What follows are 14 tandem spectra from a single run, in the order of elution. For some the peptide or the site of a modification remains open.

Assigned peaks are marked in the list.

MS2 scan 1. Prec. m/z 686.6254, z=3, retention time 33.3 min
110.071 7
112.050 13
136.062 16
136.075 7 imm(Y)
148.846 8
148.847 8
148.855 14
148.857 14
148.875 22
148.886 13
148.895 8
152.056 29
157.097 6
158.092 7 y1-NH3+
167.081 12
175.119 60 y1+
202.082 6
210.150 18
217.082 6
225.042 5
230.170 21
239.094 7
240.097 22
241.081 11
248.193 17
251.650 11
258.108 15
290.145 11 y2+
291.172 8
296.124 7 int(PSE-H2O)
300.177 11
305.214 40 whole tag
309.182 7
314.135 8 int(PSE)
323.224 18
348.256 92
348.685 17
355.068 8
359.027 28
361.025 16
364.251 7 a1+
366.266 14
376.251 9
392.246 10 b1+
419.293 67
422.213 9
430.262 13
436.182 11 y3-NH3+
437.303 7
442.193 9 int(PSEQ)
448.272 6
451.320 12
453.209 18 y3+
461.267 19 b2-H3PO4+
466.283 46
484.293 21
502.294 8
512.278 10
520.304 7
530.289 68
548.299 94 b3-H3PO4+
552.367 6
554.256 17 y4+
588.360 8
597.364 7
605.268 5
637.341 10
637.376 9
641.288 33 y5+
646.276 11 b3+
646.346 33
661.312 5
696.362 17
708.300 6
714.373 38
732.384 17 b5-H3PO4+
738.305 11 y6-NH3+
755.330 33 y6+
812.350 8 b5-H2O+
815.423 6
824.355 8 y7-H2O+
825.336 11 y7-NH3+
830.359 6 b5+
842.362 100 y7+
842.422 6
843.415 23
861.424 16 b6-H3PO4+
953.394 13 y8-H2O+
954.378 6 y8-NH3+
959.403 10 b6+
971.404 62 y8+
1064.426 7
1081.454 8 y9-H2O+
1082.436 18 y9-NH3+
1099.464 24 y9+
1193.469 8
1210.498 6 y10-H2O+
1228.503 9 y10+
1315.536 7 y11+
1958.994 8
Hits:
1. (tmtpro)-SS(ph)SPSEQESNSTYDR, 0.50
2. (tmtpro)-SSS(ph)PSEQESNSTYDR, 0.50
The peaks do not settle the modification site.
Taxon: Mus musculus

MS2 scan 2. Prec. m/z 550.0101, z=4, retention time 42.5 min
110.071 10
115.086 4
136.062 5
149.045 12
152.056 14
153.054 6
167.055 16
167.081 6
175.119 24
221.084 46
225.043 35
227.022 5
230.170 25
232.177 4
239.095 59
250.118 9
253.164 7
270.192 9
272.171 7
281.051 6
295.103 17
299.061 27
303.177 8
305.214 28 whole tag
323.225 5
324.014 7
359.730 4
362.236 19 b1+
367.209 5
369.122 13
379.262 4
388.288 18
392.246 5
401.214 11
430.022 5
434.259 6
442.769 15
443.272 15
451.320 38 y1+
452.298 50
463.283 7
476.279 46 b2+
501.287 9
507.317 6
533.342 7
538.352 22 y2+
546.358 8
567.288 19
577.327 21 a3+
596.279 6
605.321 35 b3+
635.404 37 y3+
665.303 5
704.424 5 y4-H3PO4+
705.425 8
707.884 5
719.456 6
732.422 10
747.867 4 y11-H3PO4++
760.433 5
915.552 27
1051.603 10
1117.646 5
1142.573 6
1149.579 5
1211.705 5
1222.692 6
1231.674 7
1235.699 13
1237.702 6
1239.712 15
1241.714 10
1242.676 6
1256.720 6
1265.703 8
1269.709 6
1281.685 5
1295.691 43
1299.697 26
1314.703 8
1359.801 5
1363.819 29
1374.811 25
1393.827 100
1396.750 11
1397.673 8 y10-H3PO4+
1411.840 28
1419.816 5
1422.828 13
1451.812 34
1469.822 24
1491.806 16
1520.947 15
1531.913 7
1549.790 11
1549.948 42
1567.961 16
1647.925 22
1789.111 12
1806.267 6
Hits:
1. (tmtpro)-GNEPGSERS(ph)PS(ph)PSK(tmtpro), 0.65
2. (tmtpro)-GNEPGS(ph)ERSPS(ph)PSK(tmtpro), 0.20
3. (tmtpro)-GNEPGS(ph)ERS(ph)PSPSK(tmtpro), 0.15
The peaks do not settle the modification site.
Taxon: Mus musculus

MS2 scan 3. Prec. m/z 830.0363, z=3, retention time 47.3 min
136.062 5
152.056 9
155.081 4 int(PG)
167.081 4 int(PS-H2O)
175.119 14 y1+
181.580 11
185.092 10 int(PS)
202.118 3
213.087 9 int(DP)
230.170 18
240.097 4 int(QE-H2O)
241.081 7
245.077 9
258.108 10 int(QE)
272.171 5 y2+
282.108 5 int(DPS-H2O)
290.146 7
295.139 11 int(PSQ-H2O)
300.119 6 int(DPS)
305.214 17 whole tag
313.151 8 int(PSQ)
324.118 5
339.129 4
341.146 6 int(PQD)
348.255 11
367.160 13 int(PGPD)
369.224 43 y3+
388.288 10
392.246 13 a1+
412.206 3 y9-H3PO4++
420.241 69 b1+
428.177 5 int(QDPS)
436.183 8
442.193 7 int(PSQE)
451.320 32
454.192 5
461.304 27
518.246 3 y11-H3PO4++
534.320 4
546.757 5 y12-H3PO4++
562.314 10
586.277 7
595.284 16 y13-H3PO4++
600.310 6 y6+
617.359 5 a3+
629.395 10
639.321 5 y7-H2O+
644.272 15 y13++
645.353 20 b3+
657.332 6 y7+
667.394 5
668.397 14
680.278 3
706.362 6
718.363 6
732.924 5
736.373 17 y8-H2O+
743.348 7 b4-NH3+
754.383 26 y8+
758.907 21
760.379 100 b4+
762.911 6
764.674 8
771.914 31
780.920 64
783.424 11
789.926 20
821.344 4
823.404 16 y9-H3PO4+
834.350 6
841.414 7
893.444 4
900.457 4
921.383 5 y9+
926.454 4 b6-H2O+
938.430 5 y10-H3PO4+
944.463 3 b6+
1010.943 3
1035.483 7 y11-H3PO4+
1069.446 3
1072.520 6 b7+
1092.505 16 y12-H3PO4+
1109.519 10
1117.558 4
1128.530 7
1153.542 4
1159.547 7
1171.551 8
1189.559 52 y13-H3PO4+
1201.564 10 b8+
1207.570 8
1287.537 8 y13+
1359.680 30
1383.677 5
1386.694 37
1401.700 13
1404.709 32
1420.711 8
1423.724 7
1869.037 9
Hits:
1. (tmtpro)-DPQDPSQEPGPDS(ph)PGGSSPPR, 0.90
2. (tmtpro)-DPQDPSQEPGPDSPGGSS(ph)PPR, 0.10
The peaks do not settle the modification site.
Formula: C94[13C]7H156N27[15N]2O42P
Calculated monoisotopic mass: 2487.0876 Da
Bond coverage: 13 of 20
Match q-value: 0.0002
Stretches of unproven order: P2-Q3, P5-S6, P9-D12, G16-S18

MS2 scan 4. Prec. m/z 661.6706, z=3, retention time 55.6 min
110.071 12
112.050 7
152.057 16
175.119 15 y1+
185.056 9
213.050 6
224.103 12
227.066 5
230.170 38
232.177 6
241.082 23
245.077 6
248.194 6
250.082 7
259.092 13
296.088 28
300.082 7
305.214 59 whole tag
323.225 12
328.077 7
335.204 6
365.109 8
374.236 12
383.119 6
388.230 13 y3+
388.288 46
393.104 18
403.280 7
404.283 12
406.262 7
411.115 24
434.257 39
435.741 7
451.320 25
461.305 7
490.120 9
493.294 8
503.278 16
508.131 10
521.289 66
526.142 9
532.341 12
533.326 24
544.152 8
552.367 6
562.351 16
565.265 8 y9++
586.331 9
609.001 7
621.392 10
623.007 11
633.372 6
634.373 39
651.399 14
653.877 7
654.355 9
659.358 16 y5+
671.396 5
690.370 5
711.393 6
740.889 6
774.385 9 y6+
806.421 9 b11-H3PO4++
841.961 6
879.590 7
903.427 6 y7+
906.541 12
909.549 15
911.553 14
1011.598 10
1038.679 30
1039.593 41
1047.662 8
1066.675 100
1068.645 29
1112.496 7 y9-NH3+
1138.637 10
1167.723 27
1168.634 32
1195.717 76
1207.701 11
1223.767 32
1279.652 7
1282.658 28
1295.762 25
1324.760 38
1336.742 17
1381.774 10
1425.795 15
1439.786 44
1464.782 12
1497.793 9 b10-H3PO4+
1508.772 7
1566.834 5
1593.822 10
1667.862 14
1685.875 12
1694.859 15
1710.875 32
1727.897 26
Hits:
1. (tmtpro)-RS(ph)LLPEEDRDNVR, 0.90
Formula: C73[13C]7H137N24[15N]2O30P
Calculated monoisotopic mass: 1981.9907 Da
Bond coverage: 6 of 12
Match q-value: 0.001
Taxon: Mus musculus
Stretches of unproven order: R1-L4, P5-E6, R9-D10, N11-V12

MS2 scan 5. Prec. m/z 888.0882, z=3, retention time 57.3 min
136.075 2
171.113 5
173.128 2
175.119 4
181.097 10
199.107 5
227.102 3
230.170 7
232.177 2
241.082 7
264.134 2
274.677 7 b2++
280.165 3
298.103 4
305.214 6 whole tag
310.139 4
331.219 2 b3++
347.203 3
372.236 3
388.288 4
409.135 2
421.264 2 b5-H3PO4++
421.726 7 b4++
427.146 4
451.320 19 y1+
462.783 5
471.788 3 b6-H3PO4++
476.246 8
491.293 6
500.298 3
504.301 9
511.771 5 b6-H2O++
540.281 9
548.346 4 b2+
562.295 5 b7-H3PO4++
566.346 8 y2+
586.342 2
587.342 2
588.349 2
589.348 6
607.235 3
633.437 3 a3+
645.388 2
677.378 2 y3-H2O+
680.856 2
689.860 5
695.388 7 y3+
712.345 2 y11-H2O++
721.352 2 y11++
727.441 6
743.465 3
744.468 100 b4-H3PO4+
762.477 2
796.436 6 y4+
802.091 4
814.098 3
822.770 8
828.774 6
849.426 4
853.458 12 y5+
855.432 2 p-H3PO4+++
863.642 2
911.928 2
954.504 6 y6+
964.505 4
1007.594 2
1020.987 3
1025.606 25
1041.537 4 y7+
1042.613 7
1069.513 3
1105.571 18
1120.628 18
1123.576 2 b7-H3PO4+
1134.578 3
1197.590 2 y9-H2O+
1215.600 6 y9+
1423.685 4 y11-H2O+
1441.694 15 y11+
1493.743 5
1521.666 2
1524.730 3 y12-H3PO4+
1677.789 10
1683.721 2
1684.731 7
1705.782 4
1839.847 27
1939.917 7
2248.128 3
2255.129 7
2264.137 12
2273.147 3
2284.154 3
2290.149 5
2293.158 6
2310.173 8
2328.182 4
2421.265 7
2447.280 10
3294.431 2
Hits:
1. (tmtpro)-SRLT(ph)PTT(ph)PESSSTGTEDK(tmtpro), 0.80
2. (tmtpro)-SRLT(ph)PT(ph)TPESSSTGTEDK(tmtpro), 0.15
The peaks do not settle the modification site.
Taxon: Mus musculus

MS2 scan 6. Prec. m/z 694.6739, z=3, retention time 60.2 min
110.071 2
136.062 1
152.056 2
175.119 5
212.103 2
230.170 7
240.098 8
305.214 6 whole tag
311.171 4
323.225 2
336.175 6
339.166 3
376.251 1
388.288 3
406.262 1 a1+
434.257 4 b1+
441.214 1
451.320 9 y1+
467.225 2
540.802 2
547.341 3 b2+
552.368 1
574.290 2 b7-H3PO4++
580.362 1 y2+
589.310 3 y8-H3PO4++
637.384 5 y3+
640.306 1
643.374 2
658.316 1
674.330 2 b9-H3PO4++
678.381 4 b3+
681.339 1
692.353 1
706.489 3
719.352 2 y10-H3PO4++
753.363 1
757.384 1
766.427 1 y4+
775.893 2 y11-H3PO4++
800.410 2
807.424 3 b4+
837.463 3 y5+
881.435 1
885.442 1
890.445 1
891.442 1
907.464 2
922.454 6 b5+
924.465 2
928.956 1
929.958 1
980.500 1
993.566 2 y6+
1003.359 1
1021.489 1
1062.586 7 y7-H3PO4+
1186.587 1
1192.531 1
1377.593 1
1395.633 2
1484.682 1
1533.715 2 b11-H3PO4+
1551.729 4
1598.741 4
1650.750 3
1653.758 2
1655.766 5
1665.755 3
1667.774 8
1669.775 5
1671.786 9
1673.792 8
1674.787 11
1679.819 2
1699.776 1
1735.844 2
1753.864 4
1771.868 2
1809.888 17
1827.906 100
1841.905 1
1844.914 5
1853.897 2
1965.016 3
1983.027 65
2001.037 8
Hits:
1. (tmtpro)-ELMEDS(ph)RAEGEK(tmtpro), 0.90
Formula: C71[13C]14H143N18[15N]4O33PS
Calculated monoisotopic mass: 2080.9997 Da
Bond coverage: 11 of 11
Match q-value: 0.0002
Taxon: Mus musculus
Stretches of unproven order: none

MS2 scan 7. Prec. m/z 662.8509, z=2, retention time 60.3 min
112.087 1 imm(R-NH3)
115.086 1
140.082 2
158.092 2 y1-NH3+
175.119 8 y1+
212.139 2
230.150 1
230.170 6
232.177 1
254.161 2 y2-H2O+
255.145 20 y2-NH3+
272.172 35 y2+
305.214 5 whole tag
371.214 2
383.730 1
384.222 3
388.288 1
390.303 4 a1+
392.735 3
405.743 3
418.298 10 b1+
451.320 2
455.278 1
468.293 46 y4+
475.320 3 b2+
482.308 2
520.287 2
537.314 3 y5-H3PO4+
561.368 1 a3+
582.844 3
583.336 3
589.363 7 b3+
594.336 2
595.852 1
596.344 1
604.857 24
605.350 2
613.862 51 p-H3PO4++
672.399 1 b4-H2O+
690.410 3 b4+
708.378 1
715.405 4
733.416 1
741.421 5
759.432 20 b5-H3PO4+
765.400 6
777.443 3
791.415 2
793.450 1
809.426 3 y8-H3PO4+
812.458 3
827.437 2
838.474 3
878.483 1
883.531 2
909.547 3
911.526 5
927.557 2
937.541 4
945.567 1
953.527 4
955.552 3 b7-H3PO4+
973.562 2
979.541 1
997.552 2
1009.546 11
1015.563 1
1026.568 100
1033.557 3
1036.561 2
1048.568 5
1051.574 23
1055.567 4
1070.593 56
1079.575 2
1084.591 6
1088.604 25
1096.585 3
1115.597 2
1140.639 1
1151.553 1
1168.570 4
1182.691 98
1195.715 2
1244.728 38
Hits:
1. (tmtpro)-LGNTS(ph)PVPR, 0.99
Formula: C48[13C]7H95N14[15N]2O19P
Calculated monoisotopic mass: 1323.6873 Da
Bond coverage: 7 of 8
Taxon: Mus musculus
Stretches of unproven order: P6-V7

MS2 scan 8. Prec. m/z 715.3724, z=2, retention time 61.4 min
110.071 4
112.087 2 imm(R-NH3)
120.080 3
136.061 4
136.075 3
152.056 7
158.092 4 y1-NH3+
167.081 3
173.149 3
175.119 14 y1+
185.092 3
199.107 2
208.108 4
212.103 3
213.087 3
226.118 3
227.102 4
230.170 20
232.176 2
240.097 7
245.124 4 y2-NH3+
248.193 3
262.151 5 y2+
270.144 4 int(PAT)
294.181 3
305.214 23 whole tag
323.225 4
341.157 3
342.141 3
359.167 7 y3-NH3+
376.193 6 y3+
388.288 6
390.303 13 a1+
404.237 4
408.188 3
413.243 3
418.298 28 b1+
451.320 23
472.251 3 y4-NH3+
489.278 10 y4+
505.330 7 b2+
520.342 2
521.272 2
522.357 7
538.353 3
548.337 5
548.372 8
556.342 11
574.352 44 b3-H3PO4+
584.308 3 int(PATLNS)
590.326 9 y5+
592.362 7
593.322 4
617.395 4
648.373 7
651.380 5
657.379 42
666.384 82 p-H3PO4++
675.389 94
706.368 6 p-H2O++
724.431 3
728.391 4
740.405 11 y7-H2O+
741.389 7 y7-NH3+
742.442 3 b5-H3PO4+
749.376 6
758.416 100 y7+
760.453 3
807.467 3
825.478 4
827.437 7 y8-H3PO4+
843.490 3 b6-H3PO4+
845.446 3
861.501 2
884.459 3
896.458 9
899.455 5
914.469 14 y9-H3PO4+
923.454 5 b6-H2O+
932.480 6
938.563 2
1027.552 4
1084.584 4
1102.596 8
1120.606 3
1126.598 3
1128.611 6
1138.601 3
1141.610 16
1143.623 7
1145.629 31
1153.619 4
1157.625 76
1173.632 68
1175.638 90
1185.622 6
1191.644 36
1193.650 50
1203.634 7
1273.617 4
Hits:
1. (tmtpro)-LSS(ph)PATLNSR, 0.98
Formula: C51[13C]7H102N15[15N]2O22P
Calculated monoisotopic mass: 1428.7298 Da
Bond coverage: 8 of 9
Taxon: Sus scrofa
Stretches of unproven order: P4-A5

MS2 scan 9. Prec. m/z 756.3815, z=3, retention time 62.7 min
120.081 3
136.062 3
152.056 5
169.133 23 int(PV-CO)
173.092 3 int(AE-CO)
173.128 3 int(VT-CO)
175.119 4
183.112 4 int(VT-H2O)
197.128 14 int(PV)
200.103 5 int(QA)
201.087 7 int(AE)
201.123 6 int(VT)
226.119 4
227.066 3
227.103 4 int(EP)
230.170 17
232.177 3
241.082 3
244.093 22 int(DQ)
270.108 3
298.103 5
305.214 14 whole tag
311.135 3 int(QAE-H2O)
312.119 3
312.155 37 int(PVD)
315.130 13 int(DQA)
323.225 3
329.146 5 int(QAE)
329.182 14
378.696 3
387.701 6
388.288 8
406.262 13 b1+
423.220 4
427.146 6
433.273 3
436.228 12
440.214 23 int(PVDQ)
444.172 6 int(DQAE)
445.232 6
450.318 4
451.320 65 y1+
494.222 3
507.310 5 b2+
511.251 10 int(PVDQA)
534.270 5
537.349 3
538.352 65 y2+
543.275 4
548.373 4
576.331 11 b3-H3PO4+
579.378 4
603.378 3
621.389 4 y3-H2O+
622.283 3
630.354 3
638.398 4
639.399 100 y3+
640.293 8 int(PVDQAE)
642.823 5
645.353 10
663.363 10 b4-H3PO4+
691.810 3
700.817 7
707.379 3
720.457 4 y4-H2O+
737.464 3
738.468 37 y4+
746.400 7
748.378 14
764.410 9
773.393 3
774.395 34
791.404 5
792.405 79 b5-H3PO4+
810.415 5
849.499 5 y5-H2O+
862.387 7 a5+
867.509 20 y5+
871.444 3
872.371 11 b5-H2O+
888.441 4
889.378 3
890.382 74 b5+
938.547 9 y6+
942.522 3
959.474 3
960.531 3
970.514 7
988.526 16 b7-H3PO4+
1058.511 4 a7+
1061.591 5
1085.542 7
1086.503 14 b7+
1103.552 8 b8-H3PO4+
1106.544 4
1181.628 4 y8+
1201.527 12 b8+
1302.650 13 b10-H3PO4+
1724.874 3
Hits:
1. (tmtpro)-TTS(ph)SEPVDQAEVTSK(tmtpro), 0.80
2. (tmtpro)-TTSS(ph)EPVDQAEVTSK(tmtpro), 0.15
The peaks do not settle the modification site.
Taxon: Mus musculus

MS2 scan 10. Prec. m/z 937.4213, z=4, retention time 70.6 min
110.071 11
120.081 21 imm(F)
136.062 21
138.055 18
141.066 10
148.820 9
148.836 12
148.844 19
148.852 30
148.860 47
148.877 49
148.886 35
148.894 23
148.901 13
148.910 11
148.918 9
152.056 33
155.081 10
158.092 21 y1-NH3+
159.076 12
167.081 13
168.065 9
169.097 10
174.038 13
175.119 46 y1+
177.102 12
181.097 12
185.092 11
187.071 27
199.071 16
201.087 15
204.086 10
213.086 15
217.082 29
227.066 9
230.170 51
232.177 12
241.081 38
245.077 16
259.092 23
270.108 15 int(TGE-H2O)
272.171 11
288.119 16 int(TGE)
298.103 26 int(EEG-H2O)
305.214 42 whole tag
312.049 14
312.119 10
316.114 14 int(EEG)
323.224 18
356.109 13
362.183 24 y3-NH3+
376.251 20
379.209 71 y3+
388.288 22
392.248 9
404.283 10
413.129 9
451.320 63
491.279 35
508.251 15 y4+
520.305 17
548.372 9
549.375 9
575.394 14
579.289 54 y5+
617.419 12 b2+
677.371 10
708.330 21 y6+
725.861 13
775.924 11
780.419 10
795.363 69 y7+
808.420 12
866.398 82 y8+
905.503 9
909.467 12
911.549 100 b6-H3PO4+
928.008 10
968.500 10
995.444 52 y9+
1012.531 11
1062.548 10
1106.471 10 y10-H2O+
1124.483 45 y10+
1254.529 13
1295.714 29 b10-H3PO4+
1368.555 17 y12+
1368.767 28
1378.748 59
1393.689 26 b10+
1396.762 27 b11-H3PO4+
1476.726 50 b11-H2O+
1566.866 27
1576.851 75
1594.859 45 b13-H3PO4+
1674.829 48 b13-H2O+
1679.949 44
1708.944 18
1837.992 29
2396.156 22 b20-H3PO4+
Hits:
1. (tmtpro)-RRPGAS(ph)PTGETPTIEEGEEDEEEASEAEGFR, 0.95
Formula: C145[13C]7H238N41[15N]2O65P
Calculated monoisotopic mass: 3745.6553 Da
Bond coverage: 12 of 30
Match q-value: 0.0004
Taxon: Mus musculus
Stretches of unproven order: R1-R2, P3-E10, T11-E19, D20-E21, G29-F30

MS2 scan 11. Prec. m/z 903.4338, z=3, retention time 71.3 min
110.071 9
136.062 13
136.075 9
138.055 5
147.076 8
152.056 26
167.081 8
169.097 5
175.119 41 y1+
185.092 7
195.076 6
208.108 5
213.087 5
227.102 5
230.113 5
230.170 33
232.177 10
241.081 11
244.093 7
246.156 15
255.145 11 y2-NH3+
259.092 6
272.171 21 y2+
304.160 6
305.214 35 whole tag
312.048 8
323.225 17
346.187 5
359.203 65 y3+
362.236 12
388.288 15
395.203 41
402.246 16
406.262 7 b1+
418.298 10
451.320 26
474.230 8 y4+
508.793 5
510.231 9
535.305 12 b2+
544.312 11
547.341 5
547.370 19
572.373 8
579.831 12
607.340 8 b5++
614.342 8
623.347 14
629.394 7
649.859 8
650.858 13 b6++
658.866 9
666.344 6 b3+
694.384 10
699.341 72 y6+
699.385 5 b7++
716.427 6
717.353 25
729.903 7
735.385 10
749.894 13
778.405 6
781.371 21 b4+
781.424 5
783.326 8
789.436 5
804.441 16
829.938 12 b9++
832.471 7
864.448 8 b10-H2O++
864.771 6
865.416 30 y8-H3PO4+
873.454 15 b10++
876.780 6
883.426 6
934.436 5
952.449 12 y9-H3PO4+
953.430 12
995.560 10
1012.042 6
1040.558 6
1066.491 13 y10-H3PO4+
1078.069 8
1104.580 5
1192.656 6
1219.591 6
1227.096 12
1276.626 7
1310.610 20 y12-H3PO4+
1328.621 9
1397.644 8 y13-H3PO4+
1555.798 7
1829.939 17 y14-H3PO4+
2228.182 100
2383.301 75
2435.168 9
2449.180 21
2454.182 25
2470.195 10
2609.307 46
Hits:
1. (tmtpro)-TEMDK(tmtpro)SPFNSPS(ph)PQDSPR, 0.60
2. (tmtpro)-TEMDK(tmtpro)SPFNS(ph)PSPQDSPR, 0.35
The peaks do not settle the modification site.
Taxon: Mus musculus

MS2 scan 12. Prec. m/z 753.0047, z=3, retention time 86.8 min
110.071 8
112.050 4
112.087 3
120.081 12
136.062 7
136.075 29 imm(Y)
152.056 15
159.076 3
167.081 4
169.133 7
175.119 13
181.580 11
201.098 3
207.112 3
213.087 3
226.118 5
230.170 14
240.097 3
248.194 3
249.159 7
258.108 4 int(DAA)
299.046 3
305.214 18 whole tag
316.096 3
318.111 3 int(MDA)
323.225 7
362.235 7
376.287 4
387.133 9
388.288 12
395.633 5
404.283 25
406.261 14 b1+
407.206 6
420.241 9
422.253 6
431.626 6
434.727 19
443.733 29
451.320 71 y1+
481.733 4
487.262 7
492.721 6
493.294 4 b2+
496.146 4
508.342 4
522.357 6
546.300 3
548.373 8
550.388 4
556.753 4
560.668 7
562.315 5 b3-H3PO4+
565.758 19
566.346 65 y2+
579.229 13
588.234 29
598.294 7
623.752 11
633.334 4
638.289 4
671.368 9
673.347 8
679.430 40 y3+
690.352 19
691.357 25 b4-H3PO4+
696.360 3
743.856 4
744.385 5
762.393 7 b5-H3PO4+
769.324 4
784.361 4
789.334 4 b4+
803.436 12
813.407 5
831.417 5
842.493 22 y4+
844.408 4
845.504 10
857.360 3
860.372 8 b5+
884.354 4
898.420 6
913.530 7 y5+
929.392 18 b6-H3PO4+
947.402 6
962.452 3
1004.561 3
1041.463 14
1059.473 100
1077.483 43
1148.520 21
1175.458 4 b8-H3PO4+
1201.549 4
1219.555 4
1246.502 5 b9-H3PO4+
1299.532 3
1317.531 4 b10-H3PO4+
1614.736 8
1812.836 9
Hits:
1. (tmtpro)-TSS(ph)EAS(ph)MDAAYLDK(tmtpro), 0.95
Formula: C77[13C]14H149N17[15N]4O38P2S
Calculated monoisotopic mass: 2255.9919 Da
Bond coverage: 9 of 13
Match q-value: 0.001
Taxon: Mus musculus
Stretches of unproven order: S3-E4, S6-A9

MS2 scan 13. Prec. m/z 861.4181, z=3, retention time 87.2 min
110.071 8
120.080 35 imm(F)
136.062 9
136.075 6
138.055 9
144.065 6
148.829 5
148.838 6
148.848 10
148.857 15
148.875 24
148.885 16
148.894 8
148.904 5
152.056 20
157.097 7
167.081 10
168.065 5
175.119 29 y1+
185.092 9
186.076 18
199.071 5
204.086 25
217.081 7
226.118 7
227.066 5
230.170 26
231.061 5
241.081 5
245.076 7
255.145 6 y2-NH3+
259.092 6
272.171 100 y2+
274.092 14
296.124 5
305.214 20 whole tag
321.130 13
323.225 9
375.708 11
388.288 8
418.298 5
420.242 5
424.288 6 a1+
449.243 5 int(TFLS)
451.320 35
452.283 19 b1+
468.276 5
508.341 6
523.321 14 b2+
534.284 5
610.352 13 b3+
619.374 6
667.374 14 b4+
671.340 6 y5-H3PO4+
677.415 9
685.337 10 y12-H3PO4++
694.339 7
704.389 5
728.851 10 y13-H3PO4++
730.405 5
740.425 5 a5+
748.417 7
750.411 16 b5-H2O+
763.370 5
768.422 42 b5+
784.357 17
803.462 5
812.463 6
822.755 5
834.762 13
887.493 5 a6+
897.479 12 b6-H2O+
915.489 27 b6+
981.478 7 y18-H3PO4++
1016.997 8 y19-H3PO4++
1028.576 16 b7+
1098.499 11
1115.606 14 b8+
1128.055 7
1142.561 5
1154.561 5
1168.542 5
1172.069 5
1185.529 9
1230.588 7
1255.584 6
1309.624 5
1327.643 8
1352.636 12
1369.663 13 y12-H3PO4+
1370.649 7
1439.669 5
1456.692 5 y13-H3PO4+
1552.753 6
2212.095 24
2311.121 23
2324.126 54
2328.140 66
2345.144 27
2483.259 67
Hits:
1. (tmtpro)-FASGTFLSPSASVQEC(cam)RT(ph)PR, 0.95
Formula: C102[13C]7H174N29[15N]2O37PS
Calculated monoisotopic mass: 2581.2321 Da
Bond coverage: 10 of 19
Taxon: Mus musculus
Stretches of unproven order: P9-T18

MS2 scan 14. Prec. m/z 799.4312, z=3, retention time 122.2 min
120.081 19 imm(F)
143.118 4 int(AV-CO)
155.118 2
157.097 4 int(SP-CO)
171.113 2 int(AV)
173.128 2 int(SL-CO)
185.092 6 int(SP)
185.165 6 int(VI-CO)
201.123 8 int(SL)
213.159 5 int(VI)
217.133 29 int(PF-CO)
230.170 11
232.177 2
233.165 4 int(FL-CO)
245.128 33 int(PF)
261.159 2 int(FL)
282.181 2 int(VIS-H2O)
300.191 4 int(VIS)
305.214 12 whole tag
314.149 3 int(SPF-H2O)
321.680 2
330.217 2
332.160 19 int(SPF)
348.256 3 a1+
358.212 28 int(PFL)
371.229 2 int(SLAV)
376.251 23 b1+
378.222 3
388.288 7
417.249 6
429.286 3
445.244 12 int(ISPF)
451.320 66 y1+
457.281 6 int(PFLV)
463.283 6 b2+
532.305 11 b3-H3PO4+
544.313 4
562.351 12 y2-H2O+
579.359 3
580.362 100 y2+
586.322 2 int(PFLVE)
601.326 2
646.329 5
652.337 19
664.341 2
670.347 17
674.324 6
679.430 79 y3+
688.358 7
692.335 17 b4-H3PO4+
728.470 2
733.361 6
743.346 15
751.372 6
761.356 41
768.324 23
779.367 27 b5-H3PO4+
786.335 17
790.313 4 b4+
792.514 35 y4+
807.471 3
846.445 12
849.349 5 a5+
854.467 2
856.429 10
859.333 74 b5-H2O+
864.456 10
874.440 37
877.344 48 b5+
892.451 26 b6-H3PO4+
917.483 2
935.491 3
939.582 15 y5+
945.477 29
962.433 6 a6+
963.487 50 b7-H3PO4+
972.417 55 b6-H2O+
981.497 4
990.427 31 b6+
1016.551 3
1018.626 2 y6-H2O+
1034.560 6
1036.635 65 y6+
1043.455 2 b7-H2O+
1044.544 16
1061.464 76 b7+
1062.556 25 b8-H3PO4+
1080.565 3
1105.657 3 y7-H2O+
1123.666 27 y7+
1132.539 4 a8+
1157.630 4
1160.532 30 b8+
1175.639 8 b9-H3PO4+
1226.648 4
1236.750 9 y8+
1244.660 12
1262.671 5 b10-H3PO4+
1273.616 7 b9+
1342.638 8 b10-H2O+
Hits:
1. (tmtpro)-ASS(ph)C(cam)SLAVISPFLVEK(tmtpro), 0.95
Formula: C92[13C]14H177N20[15N]4O33PS
Calculated monoisotopic mass: 2395.2719 Da
Bond coverage: 14 of 15
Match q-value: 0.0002
Taxon: Mus musculus
Stretches of unproven order: S3-C4

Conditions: The material is from Mus musculus. The sample was digested using trypsin. Which instrument? Orbitrap Fusion Lumos.